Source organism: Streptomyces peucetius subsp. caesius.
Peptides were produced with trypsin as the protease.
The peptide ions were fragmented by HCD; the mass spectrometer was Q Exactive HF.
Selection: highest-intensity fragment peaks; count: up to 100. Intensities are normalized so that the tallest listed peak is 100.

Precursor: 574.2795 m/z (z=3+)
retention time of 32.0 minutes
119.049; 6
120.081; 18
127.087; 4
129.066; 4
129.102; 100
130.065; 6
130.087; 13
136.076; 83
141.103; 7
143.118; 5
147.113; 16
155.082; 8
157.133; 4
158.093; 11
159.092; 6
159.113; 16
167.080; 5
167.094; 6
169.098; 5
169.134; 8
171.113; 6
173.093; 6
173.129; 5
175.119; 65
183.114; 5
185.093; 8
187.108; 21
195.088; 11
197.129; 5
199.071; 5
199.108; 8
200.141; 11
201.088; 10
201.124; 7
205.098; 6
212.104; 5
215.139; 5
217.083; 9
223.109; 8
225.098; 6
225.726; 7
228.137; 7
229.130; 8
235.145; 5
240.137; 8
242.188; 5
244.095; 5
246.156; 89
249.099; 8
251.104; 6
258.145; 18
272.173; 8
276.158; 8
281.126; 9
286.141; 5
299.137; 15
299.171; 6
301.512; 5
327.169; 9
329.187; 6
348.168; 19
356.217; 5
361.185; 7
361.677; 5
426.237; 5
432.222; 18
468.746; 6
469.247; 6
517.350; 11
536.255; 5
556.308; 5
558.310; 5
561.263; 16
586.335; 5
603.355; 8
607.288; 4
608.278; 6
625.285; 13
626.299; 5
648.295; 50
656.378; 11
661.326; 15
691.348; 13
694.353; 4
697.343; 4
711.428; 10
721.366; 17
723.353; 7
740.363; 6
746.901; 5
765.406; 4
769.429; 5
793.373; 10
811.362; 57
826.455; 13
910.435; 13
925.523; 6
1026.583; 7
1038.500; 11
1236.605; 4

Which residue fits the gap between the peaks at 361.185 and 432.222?
A difference of 71.037 is observed; it matches alanine (A), residue mass 71.037.

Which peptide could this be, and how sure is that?
VSPSNPTGAVYSEADAR, 99%

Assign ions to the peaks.
129.066: int. GA | 136.076: imm. Y | 143.118: int. AV-CO | 158.093: y1-NH3 | 159.113: a2 | 167.080: int. SP-H2O | 169.098: b2-H2O | 171.113: int. AV | 173.093: int. EA-CO | 175.119: y1 | 185.093: int. SP | 187.108: b2 | 199.071: int. SE-H2O | 199.108: int. PT | 201.088: int. EA | 212.104: int. NP | 217.083: int. SE | 223.109: int. YS-CO | 228.137: int. GAV | 229.130: y2-NH3 | 246.156: y2 | 251.104: int. YS | 281.126: int. PSN-H2O | 299.137: int. PSN | 327.169: int. PTGA | 361.185: y3 | 426.237: int. PTGAV | 432.222: y4 | 561.263: y5 | 648.295: y6 | 740.363: b8 | 793.373: b9-H2O | 811.362: y7 | 910.435: y8 | 1038.500: y10 | 1236.605: y12

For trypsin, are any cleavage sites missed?
No missed cleavages.

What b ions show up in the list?
b2 and b8.

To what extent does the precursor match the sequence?
Against the calculated m/z of 574.2761, the error is +6.0 ppm.